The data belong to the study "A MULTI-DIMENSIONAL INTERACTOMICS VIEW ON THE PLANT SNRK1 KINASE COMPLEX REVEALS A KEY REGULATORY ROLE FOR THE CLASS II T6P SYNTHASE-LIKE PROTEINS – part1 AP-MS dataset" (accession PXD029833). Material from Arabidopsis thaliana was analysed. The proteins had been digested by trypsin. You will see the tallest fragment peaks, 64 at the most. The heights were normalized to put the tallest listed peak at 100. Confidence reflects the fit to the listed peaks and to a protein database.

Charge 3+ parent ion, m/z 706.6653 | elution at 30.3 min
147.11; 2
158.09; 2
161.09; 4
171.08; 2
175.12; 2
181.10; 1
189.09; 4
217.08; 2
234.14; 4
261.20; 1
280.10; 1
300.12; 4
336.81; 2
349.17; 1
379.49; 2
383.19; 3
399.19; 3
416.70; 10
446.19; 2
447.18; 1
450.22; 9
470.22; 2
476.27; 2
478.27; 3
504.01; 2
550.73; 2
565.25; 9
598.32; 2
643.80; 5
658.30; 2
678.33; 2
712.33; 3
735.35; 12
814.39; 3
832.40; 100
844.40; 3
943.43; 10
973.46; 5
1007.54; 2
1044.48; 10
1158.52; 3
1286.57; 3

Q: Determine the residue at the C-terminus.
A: The residue is lysine (K).

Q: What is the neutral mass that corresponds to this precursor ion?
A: 2116.974 Da, calculated as (m/z − 1.00728) × 3.

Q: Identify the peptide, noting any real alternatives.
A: TSEEKPTAEANQPGLDSESK
Probability: 0.99

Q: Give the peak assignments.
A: 832.40 y8; 735.35 y7; 1044.48 b10; 943.43 y9-17; 416.70 y8^2; 565.25 y5; 450.22 y4; 643.80 b12^2; 973.46 b9; 189.09 b2; 300.12 b3-18; 234.14 y2; 161.09 a2; 844.40 b8; 1158.52 b11; 814.39 y8-18; 1286.57 b12; 383.19 int. PGLD; 712.33 b14-17^2; 399.19 int. PTAE; 470.22 int. PTAEA; 171.08 b2-18; 217.08 int. SE; 678.33 y6; 147.11 y1; 447.18 b4

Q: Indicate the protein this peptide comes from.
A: GrpE protein homolog 2, mitochondrial (Mge2, Q8LB47), residues 87 to 106 (not unique: other genes encoding it, 2).